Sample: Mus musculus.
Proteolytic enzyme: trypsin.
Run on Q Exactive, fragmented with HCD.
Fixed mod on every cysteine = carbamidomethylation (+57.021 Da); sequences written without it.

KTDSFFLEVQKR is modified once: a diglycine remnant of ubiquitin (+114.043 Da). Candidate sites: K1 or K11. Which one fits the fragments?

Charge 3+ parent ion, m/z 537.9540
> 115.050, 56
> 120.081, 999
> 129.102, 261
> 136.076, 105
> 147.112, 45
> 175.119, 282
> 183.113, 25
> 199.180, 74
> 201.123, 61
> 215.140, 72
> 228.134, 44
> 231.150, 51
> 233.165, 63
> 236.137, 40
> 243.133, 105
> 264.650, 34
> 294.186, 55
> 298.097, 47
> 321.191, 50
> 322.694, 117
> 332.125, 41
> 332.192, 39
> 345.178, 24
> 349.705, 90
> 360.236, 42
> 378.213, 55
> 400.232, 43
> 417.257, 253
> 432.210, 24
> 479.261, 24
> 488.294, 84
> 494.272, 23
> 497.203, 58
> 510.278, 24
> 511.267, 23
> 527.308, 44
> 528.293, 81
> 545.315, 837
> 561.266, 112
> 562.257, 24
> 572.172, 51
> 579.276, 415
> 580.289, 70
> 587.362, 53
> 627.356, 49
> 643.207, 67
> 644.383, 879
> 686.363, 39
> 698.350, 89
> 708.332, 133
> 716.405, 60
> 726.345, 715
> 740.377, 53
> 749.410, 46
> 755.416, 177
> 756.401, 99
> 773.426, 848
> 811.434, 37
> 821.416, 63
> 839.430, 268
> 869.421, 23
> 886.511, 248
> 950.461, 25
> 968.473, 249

The modification sits at K11, so the peptide is KTDSFFLEVQK(+114.04)R. y3+ at 545.315, y4+ at 644.383 and y5+ at 773.426 can be explained by K11 but not by K1.

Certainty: 99%
Peak assignments:
175.119 → y1+
417.257 → y2+
545.315 → y3+
644.383 → y4+
322.694 → y4++
773.426 → y5+
886.511 → y6+
345.178 → b3+
432.210 → b4+
579.276 → b5+
726.345 → b6+
839.430 → b7+
968.473 → b8+
400.232 → y2-NH3+
527.308 → y3-H2O+
528.293 → y3-NH3+
264.650 → y3-NH3++
627.356 → y4-NH3+
755.416 → y5-H2O+
756.401 → y5-NH3+
378.213 → y5-H2O++
561.266 → b5-H2O+
708.332 → b6-H2O+
821.416 → b7-H2O+
950.461 → b8-H2O+
698.350 → a6+
811.434 → a7+
215.140 → LE-CO internal
228.134 → VQ internal
243.133 → LE internal
497.203 → DSFF internal
120.081 → F immonium